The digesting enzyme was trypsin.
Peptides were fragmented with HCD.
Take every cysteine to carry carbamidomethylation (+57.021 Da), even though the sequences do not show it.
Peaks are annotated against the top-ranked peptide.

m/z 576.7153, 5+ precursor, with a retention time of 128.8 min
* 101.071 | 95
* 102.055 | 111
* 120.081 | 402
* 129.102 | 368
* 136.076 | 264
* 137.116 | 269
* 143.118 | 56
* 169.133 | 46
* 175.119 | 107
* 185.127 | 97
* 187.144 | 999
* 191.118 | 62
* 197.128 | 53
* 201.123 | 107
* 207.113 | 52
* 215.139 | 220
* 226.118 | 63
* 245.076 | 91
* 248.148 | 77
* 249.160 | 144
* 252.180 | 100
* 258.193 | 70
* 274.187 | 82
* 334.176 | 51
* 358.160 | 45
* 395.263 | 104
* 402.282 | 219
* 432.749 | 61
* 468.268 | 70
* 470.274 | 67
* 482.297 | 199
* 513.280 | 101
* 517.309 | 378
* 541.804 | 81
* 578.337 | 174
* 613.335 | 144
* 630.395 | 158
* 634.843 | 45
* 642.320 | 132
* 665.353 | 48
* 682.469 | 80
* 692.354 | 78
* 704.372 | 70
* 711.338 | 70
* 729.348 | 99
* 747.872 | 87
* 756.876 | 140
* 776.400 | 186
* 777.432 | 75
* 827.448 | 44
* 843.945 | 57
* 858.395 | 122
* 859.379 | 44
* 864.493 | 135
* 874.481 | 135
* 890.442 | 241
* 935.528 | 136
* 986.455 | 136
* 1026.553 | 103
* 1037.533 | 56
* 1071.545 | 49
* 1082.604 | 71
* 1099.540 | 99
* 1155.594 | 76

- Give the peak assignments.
  y1 +R at 175.119 | y2 +V at 274.187 | y3 +K at 402.282 | y4 +D at 517.309 | y5 +I at 630.395 | y7 +SF at 864.493 | y7++ at 432.749 | y8 +A at 935.528 | y8++ at 468.268 | y9 +F at 1082.604 | y9++ at 541.804 | b4 at 513.280 | b5 +E at 642.320 | b6 +S at 729.348 | b7 +E at 858.395 | b8 +Q at 986.455 | b9 +I at 1099.540 | b2-NH3++ at 120.081 | b6-H2O at 711.338 | a9 at 1071.545 | int(LNNK) at 470.274 | imm. Q at 101.071 | imm. E at 102.055

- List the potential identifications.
  #1 VRQEESEQIKTLNNKFASFIDKVR, probability 99%

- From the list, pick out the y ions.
  y1, y2, y3, y4, y5, y7, y8 and y9.

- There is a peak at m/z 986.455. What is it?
  The signal at m/z 986.455 corresponds to b8, namely the first 8 residues (VRQEESEQ), charge 1+.

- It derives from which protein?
  Keratin, type II cytoskeletal 7 (KRT7, P08729), residues 87 to 110.